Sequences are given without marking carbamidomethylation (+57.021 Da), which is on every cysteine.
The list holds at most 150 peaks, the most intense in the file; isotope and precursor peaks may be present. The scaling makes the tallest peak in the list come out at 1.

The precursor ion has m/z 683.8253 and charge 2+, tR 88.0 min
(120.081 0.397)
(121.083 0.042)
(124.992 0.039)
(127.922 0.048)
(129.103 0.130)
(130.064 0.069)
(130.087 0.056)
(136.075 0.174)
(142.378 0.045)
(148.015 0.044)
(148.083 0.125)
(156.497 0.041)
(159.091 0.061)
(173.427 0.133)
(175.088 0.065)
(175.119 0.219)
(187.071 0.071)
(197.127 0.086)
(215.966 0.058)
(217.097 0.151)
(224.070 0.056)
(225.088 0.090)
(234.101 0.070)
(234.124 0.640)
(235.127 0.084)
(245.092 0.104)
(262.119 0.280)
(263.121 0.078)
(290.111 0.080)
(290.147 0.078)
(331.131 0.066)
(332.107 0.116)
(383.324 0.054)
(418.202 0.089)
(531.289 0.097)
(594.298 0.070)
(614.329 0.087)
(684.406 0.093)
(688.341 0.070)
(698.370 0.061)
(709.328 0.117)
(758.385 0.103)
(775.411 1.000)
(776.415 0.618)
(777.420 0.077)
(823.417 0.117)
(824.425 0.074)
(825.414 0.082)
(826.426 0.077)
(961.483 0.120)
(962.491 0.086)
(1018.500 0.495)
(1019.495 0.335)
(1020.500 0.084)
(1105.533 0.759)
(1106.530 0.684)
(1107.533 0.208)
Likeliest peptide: NFSGGEPFLQDR, high
Modifications: none
Elemental formula: C60H87N17O20
Calculated mass: 1365.6313 Da
Precursor error: +3.5 ppm
Share of listed intensity explained: 71%
Cleavages seen: 8 of 11
Source protein: S-adenosylmethionine-dependent nucleotide dehydratase RSAD2 (RSAD2, Q8WXG1)
Residues: 121-132
Species: Homo sapiens
Fragment matches: immonium F = 120.081; immonium F isotope = 121.083; y1 = 175.119; int(GE) = 187.071; a2 = 234.124; a2 isotope = 235.127; b2-NH3 = 245.092; b2 = 262.119; b2 isotope = 263.121; y2 = 290.147; y3 = 418.202; y4 = 531.289; y6-NH3 = 758.385; y6 = 775.411; y6 isotope = 776.415; y6 2nd isotope = 777.420; y8 = 961.483; y8 isotope = 962.491; y9 = 1018.500; y9 isotope = 1019.495; y9 2nd isotope = 1020.500; y10 = 1105.533; y10 isotope = 1106.530; y10 2nd isotope = 1107.533

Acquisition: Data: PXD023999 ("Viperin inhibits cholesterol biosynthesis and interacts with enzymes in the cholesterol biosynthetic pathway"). Taxonomy: Homo sapiens. Sample conditions: strain: HEK293T; material: cells; genotype: 3x-FLAG-viperin overexpression; treatment: anti-FLAG pull-down; extract: anti-FLAG immunoprecipitation. Enzyme: trypsin. Fragmentation was carried out by HCD, with Orbitrap Fusion as the instrument.